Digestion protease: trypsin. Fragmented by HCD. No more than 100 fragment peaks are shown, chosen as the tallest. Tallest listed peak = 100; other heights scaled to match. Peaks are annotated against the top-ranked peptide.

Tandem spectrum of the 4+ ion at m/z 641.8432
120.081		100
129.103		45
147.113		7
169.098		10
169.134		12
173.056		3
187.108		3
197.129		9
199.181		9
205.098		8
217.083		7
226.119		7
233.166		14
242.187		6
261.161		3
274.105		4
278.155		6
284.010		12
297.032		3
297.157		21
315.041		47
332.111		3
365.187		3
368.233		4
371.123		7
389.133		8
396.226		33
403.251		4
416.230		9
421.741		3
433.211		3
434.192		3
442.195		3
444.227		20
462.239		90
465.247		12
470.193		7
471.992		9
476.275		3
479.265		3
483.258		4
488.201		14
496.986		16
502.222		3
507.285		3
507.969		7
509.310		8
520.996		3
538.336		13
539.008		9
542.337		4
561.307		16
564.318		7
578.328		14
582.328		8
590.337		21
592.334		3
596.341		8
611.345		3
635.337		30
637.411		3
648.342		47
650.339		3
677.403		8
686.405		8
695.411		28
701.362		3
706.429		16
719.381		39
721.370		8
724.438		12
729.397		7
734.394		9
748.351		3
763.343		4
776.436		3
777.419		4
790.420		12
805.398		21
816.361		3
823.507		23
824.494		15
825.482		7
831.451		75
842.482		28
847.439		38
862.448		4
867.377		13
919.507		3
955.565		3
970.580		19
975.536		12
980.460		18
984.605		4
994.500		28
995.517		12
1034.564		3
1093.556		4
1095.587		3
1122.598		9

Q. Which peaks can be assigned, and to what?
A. y1 +K 147.113, y2 +M 278.155, y3 +S 365.187, y4 +P 462.239, y5 +V 561.307, y6 +S 648.342, y7 +A 719.381, y8 +A 790.420, y9 +G 847.439, y10 +F 994.500, b2 +KI 242.187, b6 538.336, b7 +V 637.411, b8 +S 724.438, b9 +V 823.507, b10 +F 970.580, b11(2+) +L 542.337, y1-H2O 129.103, y4-H2O 444.227, y7-H2O 701.362, b4-NH3(2+) 197.129, b6-NH3(2+) 261.161, b8-H2O 706.429, b9-H2O(2+) 403.251, b16-NH3(2+) 777.419, internal PA 169.098, internal GD 173.056, internal VS 187.108, internal FG 205.098, internal DT 217.083, internal PAG 226.119, internal GDT 274.105, internal PAGA 297.157, internal DTD 332.111, internal GDTD 389.133, internal PAGAV 396.226, internal FLGD 433.211, internal PAGAVS 483.258, imm F 120.081

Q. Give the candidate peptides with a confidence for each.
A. KIPAGAVSVFLGDTDVFGAASVPSMK (prob. 99%)

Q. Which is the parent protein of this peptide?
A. WASH complex subunit 2A (WASHC2A, Q641Q2), residues 403 to 428.

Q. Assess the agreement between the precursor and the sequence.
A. Calculated m/z: 641.8412; error: +3.1 ppm.

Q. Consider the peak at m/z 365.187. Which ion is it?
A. The ion y3 accounts for m/z 365.187: the last 3 residues (SMK), charge 1+.